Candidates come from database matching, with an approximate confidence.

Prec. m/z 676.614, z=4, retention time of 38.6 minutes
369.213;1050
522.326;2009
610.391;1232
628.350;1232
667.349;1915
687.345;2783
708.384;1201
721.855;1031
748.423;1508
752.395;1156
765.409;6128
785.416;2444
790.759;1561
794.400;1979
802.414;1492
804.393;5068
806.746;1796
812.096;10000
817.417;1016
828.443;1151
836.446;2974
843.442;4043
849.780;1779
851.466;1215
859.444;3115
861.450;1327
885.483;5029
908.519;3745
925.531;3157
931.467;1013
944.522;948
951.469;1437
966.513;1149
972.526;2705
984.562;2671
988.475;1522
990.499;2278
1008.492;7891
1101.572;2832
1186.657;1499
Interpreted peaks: 812.10 -> y22³⁺ | 885.48 -> y8 | 859.44 -> b7 | 972.53 -> b8 | 984.56 -> y9 | 667.35 -> y12²⁺ | 849.78 -> y23³⁺ | 748.42 -> y7 | 1186.66 -> y11 | 802.41 -> b6 | 752.40 -> y14²⁺
Peptide call: (+57.02)-VINDRFGIVEGLM(+15.99)TTVHSITATQK
ID confidence: very weak
Other candidates: VIND(+57.02)RFGIVEGLM(+15.99)TTVHSITATQK [very weak]
The peaks do not settle the modification site.

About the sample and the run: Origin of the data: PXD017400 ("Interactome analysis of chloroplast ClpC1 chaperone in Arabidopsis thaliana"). Sample: Arabidopsis thaliana. Sample conditions: material: rosette leaf, StrepTactin affinity eluate. The proteins had been digested by trypsin. Note that the instrument was Q Exactive.